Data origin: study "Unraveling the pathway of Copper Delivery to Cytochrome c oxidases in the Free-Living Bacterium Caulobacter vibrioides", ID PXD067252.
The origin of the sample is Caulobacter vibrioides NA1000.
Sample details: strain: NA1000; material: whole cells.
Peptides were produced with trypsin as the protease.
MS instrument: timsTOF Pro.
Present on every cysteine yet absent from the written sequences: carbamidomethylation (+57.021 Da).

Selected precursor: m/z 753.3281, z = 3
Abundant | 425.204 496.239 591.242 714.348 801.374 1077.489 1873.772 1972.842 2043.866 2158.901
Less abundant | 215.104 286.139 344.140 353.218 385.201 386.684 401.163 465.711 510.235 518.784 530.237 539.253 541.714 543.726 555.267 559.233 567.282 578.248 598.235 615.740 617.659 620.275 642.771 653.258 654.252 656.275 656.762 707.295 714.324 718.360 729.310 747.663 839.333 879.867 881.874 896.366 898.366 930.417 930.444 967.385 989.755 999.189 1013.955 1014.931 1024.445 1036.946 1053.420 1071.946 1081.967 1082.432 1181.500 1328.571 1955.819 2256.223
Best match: VDAVDDHWDQFESFAAYDK (confidence 99%)
Modified residues: none
Share of listed intensity explained: 73%
Bonds covered: 13 of 18
Source protein: DNA methyltransferase CcrM (ccrMIM, B8GZ33)
Protein positions: 50-68
Marked peaks: 215.104 -> b2, 286.139 -> b3, 385.201 -> b4, 425.204 -> y3, 465.711 -> y8^2, 496.239 -> y4, 530.237 -> y9-H2O^2, 539.253 -> y9^2, 567.282 -> y5, 591.242 -> b10^2, 656.275 -> b11-NH3^2, 714.348 -> y6, 729.310 -> b12^2, 747.663 -> precursor-NH3^3, 801.374 -> y7, 879.867 -> y14^2, 881.874 -> b15^2, 930.417 -> y8, 1053.420 -> b9, 1077.489 -> y9, 1181.500 -> b10, 1328.571 -> b11, 1873.772 -> y15, 1955.819 -> y16-NH3, 1972.842 -> y16, 2043.866 -> y17, 2158.901 -> y18